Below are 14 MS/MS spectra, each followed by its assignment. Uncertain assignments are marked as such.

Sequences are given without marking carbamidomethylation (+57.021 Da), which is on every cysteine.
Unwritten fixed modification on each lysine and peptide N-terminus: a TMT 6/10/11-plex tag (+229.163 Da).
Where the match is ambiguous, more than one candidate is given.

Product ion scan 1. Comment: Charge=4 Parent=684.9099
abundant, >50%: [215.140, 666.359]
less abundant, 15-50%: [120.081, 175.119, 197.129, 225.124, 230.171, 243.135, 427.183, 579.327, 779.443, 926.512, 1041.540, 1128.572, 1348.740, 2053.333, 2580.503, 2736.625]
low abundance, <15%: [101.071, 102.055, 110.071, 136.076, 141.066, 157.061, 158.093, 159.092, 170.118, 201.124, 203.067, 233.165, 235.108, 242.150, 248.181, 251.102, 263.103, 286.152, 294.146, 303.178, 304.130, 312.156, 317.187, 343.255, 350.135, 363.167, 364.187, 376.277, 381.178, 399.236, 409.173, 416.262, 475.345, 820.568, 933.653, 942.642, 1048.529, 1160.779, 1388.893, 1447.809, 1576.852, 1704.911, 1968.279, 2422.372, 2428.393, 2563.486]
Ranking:
1) ILKEMCDVEQVLSKK 99%
Explained intensity: 27%
Protein match: Chromosome-associated kinesin KIF4A (KIF4A, O95239)
Stretches of unproven order: L2-E4, M5-D7, S13-K14
What each peak is: b7-NH3 2+ (666.359), parent (2736.625), intact tag (230.171), b7 (1348.740), y1 (376.277), immonium E (102.055), b9 (1576.852), b10 (1704.911), y4 (933.653), b1 (343.255), b4 (942.642), y3 (820.568), y8 (1388.893), immonium Q (101.071), y6 (1160.779), b8 (1447.809)

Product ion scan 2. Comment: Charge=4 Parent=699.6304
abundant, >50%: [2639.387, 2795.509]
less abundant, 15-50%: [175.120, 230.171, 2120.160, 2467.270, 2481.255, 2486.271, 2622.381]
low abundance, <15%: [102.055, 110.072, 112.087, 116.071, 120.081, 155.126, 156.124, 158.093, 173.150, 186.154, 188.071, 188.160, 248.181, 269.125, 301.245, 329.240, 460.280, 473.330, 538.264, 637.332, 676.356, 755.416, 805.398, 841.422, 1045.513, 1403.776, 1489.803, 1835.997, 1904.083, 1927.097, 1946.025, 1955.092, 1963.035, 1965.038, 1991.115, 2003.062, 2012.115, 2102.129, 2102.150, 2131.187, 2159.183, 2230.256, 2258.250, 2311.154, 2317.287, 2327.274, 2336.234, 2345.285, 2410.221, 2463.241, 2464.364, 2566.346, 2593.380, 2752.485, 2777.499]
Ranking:
1) VMTDESGKSKGFGFVSFER 99%
Explained intensity: 59%
Stretches of unproven order: T3-D4, G7-K8, S9-K10, G11-F12, F17-E18
What each peak is: parent (2795.509), intact tag (230.171), y1 (175.120), y18 (2467.270), y15 (2120.160), b4 (676.356), b14 (2159.183), immonium F (120.081), b1 (329.240), a14 (2131.187), a1 (301.245), b16 (2345.285), b13 (2012.115), y17 (2336.234), b15 (2258.250), y14 (1991.115), b16-H2O (2327.274), y9 (1045.513), y7 (841.422), y11 (1489.803), b2 (460.280), a15 (2230.256), a12 (1927.097), y4 (538.264), y1-NH3 (158.093), b5 (805.398), immonium R-NH3 (112.087), b12 (1955.092), immonium E (102.055), a16 (2317.287), y15-H2O (2102.150), y13 (1904.083), y5 (637.332)

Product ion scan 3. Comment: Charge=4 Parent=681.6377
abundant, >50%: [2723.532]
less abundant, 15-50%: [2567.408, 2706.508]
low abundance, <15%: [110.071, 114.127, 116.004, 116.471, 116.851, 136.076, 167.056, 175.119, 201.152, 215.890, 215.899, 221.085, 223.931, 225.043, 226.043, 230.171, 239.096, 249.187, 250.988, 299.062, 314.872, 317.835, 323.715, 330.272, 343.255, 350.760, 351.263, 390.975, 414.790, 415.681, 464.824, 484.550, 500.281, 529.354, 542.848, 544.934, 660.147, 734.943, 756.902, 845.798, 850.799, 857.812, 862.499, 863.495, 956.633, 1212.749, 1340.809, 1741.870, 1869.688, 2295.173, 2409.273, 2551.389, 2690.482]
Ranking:
1) LKQQQQQQQQHSENKR 90%
Explained intensity: 43%
Protein match: ATP-dependent RNA helicase DHX29 (DHX29, Q7Z478)
Stretches of unproven order: S12-E13, N14-K15
What each peak is: parent (2723.532), intact tag (230.171), b4 (956.633), b6 (1212.749), b7 (1340.809), b3 2+ (414.790), immonium H (110.071), y3 2+ (323.715), y6 2+ (500.281), b1 (343.255), y5 (862.499), y1 (175.119), b2 2+ (350.760), b8 2+ (734.943), b5 2+ (542.848)

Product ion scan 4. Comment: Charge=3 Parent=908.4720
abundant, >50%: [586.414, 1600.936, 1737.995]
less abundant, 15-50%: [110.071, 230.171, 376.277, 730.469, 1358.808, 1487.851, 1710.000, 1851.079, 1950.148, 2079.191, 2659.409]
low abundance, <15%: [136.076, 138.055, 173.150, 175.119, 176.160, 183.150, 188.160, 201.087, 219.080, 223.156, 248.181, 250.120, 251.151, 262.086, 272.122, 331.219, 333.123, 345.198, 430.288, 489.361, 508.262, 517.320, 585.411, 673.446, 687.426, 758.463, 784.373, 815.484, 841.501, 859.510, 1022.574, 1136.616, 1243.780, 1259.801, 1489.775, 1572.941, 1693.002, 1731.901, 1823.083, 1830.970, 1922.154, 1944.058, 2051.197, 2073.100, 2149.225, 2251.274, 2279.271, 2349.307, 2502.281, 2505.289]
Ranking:
1) DYFEQYGKIEVIEIM[+15.9949]TDR 90%
Explained intensity: 11%
Stretches of unproven order: F3-E4, Q5-K8, I9-E10, I14-D17
What each peak is: intact tag (230.171), y1 (175.119), immonium Y (136.076), b1 (345.198), b10 (1731.901), b11 (1830.970), b13 (2073.100), b8 (1489.775), b2 (508.262), b12 (1944.058), b4 (784.373)

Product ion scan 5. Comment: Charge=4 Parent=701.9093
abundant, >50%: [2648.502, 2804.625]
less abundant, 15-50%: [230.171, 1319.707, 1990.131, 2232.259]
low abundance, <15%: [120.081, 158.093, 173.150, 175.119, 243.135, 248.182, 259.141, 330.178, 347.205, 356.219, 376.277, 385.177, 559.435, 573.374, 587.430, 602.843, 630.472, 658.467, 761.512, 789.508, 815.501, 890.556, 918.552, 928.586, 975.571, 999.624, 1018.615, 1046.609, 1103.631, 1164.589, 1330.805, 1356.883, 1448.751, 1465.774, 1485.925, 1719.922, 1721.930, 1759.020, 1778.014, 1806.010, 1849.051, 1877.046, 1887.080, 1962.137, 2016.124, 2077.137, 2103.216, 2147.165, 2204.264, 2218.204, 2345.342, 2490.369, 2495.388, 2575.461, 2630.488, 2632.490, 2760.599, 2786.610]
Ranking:
1) KAMEGAGTDEKALIEILATR 99%
Explained intensity: 77%
Protein match: Annexin A6 (ANXA6, P08133)
Stretches of unproven order: A18-T19
What each peak is: parent (2804.625), b15 (2232.259), b9 (1319.707), b13 (1990.131), intact tag (230.171), b12 (1877.046), y11 (1485.925), y1 (175.119), b11 (1806.010), b4 (918.552), y9 (999.624), b14 (2103.216), y5 (573.374), b2 (658.467), b3 (789.508), y16 (1887.080), y7 (815.501), a4 (890.556), b1 (587.430), y8 (928.586), b5 (975.571), a1 (559.435), a3 (761.512), a2 (630.472), b6 (1046.609), b16 (2345.342), b10 (1448.751), y10 (1356.883), b7 (1103.631), a6 (1018.615), y14 (1759.020), a13 (1962.137), y17 (2016.124), y2-NH3 (259.141), y19 (2218.204), a12 (1849.051), y1-NH3 (158.093), y18 (2147.165), y3 (347.205), y3-NH3 (330.178), a11 (1778.014), b8 2+ (602.843), IE internal (243.135), LIE internal (356.219), a15 (2204.264)

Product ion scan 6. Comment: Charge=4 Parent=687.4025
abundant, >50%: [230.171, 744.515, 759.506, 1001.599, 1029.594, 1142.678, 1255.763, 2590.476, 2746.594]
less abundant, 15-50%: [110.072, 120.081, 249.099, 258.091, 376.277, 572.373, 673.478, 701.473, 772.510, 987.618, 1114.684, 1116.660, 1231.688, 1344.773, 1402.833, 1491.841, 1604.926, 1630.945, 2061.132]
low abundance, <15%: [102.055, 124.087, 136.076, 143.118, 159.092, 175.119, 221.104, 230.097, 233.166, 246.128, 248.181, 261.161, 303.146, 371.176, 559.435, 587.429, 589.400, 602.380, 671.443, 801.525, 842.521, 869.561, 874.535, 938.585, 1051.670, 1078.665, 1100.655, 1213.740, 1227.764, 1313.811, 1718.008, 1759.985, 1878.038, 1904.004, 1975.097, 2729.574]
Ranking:
1) KNAPCILFIDEIDAVGRK 99%
Explained intensity: 81%
Protein match: Mitochondrial inner membrane m-AAA protease component AFG3L2 (AFG3L2, Q9Y4W6)
Stretches of unproven order: A14-V15, G16-R17
What each peak is: b5 (1029.594), y5 (759.506), parent (2746.594), intact tag (230.171), b7 (1255.763), a3 (744.515), b6 (1142.678), a5 (1001.599), b3 (772.510), y11 (1491.841), b2 (701.473), y8 (1116.660), a6 (1114.684), immonium F (120.081), y10 (1344.773), b8 (1402.833), y12 (1604.926), y9 (1231.688), y1 (376.277), b10 (1630.945), PC internal (258.091), y7 (987.618), y3-NH3 (572.373), a2 (673.478), y15 (1975.097), b1 (587.429), a1 (559.435), PCI internal (371.176), LF-CO internal (233.166), a7 (1227.764), y3 (589.400), y6 (874.535), b11 (1759.985), y13 (1718.008), LF internal (261.161), y14 (1878.038), b4 (869.561), PC-CO internal (230.097), immonium E (102.055), y4-NH3 (671.443)

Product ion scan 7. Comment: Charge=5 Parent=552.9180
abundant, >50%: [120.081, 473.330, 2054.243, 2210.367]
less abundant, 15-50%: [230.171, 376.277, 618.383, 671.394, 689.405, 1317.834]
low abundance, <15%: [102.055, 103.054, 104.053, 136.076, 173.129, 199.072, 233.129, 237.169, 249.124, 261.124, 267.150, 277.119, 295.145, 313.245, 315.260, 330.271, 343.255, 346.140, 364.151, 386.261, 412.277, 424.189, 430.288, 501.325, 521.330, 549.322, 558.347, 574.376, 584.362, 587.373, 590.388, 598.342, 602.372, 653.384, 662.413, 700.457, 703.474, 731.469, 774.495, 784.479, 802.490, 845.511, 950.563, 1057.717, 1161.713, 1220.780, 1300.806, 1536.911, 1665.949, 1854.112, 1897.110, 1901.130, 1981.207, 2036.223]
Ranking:
1) ISATSIFFESMPYKLNPK 99%
Explained intensity: 66%
Protein match: Serine hydroxymethyltransferase, mitochondrial (SHMT2, P34897)
Stretches of unproven order: F7-M11
What each peak is: immonium F (120.081), y2 (473.330), intact tag (230.171), y7 (1317.834), b5 (689.405), PYK internal (618.383), b5-H2O (671.394), y1 (376.277), b6 (802.490), FF-CO internal (267.150), b3 (501.325), b4 (602.372), b2 (430.288), b4-H2O (584.362), b6-H2O (784.479), FE internal (277.119), b1 (343.255), PYKLN internal (845.511), PYKL internal (731.469), FF internal (295.145), immonium M (104.053), y2 2+ (237.169), FES-H2O internal (346.140), y5 (1057.717), FES internal (364.151), y6 (1220.780), y3 (587.373), PY-CO internal (233.129), FE-CO internal (249.124), a1 (315.260), parent-H2O 5+ (549.322), y7-NH3 (1300.806), immonium Y (136.076), a6 (774.495), y4 (700.457), YK internal (521.330), PY internal (261.124), b2-H2O (412.277), immonium E (102.055), FFE internal (424.189), a4 (574.376)

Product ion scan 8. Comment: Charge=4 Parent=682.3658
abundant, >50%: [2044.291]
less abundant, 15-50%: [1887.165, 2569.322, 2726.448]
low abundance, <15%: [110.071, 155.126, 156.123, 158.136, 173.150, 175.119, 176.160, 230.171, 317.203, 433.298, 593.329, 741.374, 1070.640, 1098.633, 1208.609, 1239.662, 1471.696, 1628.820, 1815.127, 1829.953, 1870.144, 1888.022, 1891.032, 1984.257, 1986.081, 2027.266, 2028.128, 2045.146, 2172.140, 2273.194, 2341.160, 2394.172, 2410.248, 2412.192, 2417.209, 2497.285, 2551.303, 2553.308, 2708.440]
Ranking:
1) SHTGEKPYECKECGK 85%
Explained intensity: 23%
Stretches of unproven order: G4-E5, P7-E9, C10-E12, G14-K15
What each peak is: parent (2726.448), intact tag (230.171), y9 (1628.820), b6 (1098.633), y13 (2273.194), y3 (593.329), y10 (1986.081), y6 (1239.662), y14 (2410.248), b1 (317.203), y12 (2172.140), b5 (741.374), a6 (1070.640), y2 (433.298), immonium H (110.071)

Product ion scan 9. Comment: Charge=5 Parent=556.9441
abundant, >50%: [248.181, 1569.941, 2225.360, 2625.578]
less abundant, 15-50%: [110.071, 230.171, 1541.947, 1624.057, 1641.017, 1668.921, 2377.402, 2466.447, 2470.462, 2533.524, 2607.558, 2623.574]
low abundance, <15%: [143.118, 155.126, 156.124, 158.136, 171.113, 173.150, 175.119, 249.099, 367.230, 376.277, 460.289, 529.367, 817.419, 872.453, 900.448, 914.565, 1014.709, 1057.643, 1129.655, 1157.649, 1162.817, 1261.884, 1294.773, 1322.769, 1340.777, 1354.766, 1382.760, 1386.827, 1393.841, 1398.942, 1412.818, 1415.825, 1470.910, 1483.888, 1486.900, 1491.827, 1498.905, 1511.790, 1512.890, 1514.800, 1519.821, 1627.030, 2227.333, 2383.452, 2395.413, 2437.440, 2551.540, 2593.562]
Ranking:
1) AVAREESGKPGAHVTVKK 60%
What each peak is: intact tag (230.171), immonium H (110.071), y1 (376.277), b9 (1386.827), b10 (1483.888), y5-H2O (1014.709)

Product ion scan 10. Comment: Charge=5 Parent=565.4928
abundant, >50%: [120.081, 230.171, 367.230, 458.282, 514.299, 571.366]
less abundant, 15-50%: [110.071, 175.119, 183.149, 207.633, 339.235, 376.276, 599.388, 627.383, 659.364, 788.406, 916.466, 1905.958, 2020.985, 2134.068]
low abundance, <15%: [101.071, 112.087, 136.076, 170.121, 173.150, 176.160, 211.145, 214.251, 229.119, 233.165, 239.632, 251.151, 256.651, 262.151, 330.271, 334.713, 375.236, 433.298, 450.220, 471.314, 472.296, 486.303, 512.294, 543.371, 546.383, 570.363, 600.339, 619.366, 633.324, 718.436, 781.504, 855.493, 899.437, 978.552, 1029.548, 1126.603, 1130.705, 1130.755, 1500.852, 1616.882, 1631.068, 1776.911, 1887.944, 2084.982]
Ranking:
1) HFILDECDKMLEQLDM[+15.9949]RR 85%
Explained intensity: 48%
Protein match: Spliceosome RNA helicase DDX39B (DDX39B, Q13838)
Stretches of unproven order: L4-D5, E6-D15, M16-R17
What each peak is: b1 (367.230), b2 (514.299), immonium F (120.081), intact tag (230.171), a3 (599.388), y1 (175.119), immonium H (110.071), b3 (627.383), y3-CH4SO 2+ (207.633), a1 (339.235), y10-CH4SO (1500.852), y3 2+ (239.632), a2 (486.303), CDK internal (633.324), immonium Q (101.071), immonium R-NH3 (112.087), b5 (855.493)

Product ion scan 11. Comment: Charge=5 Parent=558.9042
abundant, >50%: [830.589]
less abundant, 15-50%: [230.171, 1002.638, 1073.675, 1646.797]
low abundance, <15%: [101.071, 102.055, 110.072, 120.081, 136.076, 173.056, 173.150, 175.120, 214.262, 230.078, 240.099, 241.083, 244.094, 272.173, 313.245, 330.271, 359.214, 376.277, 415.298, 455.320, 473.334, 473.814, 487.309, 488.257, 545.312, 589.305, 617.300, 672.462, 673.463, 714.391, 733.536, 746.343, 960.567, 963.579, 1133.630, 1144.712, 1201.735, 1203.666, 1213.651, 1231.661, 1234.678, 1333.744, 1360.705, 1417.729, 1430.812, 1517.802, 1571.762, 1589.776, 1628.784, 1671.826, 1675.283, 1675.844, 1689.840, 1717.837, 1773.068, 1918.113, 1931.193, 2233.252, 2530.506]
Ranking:
1) EEEEQKEGGDGAAGDPKK 99%
Explained intensity: 71%
Protein match: 28 kDa heat- and acid-stable phosphoprotein (PDAP1, Q13442)
Stretches of unproven order: Q5-K6, G9-D10, G14-D15
What each peak is: y3 (830.589), intact tag (230.171), y6 (1073.675), y5 (1002.638), b11 (1646.797), y1 (376.277), b3 (617.300), b10 (1589.776), b6 (1231.661), immonium E (102.055), b7 (1360.705), b2 (488.257), y8 (1201.735), b4 (746.343), immonium Q (101.071), a6 (1203.666), a12 (1689.840), b6-H2O (1213.651), y2 (733.536), b1 (359.214), b12 (1717.837), y7 (1144.712), b8 (1417.729), KE internal (487.309), a3 (589.305), GD internal (173.056), GGD internal (230.078), PK internal (455.320), EGG internal (244.094), b10-H2O (1571.762), y11 (1430.812), b11-H2O (1628.784)

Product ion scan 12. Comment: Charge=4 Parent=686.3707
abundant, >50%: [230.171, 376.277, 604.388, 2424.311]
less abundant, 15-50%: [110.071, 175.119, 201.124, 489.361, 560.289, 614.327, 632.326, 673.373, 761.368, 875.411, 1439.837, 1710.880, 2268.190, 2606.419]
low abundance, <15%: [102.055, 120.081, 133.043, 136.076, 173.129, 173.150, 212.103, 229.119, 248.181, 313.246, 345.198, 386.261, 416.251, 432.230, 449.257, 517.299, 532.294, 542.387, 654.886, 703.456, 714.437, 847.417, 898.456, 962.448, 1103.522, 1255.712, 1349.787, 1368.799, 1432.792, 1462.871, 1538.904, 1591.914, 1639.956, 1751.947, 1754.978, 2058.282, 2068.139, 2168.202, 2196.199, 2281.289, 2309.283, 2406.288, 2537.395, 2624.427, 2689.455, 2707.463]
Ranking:
1) WTDENIDTVALKHFPNIDR 99%
Explained intensity: 34%
Protein match: Cytoplasmic dynein 1 heavy chain 1 (DYNC1H1, Q14204)
Stretches of unproven order: H13-F14, P15-D18
What each peak is: intact tag (230.171), b5 (875.411), b3 (632.326), y5 (614.327), y1 (175.119), b4 (761.368), immonium H (110.071), y10 (1439.837), y13 (1754.978), y12 (1639.956), b1 (416.251), immonium F (120.081), y8 (1255.712), y9 (1368.799), y11 (1538.904), immonium E (102.055), y7 (898.456), a5 (847.417), b2 (517.299), ALK internal (542.387), b7 (1103.522)

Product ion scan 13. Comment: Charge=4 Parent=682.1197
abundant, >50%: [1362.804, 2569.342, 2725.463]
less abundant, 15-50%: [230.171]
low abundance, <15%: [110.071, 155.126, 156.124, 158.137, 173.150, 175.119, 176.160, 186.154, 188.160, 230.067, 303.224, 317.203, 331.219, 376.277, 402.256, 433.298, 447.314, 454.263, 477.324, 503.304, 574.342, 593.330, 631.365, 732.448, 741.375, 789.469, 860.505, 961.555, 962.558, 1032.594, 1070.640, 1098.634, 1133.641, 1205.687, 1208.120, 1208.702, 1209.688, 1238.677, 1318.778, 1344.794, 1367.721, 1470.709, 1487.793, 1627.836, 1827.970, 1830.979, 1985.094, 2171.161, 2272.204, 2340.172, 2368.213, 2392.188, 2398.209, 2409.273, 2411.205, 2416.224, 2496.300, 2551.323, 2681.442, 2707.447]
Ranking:
1) SHTGEKPYECKQCGK 85%
Explained intensity: 31%
Stretches of unproven order: G4-E5, P7-Y8, C10-Q12
What each peak is: parent (2725.463), intact tag (230.171), y9 (1627.836), b6 (1098.634), y1 (376.277), y3 (593.330), y10 (1985.094), y13 (2272.204), b1 (317.203), a6 (1070.640), b5 (741.375), y6 (1238.677), y14 (2409.273), y12 (2171.161), y2 (433.298), b9 (1487.793), b2 (454.263), immonium H (110.071), y7 (1367.721)

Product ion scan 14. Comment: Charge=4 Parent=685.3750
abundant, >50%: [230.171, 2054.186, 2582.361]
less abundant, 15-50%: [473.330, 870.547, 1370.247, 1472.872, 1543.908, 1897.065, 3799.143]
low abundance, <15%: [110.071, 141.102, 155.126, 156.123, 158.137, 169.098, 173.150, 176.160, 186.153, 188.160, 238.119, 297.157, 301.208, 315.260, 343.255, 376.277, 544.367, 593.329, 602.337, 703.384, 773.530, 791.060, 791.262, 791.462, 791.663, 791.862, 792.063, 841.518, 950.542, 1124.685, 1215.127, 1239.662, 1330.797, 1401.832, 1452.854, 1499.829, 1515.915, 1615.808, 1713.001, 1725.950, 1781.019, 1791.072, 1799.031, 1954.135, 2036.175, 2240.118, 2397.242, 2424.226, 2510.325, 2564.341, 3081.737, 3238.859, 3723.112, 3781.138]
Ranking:
1) IHTGEKPYDCKECGK 90%
Explained intensity: 13%
Stretches of unproven order: H2-K6, P7-D9, C10-E12, C13-G14
What each peak is: intact tag (230.171), y6 (1239.662), b1 (343.255), y1 (376.277), a1 (315.260), y3 (593.329), b6 (1124.685), immonium H (110.071), b9 (1499.829)

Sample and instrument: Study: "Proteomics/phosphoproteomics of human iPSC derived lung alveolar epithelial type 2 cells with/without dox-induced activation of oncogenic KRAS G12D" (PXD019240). The sample was sourced from Homo sapiens. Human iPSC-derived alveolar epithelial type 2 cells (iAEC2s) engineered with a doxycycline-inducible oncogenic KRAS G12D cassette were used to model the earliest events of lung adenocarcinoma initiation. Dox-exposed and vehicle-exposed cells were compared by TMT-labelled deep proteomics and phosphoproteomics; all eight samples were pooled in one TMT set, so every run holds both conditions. Proteolysis: trypsin. Instrument | Q Exactive HF-X. Peaks come from MaxQuant's processed lists, in which most multiply charged fragments are given as 1+.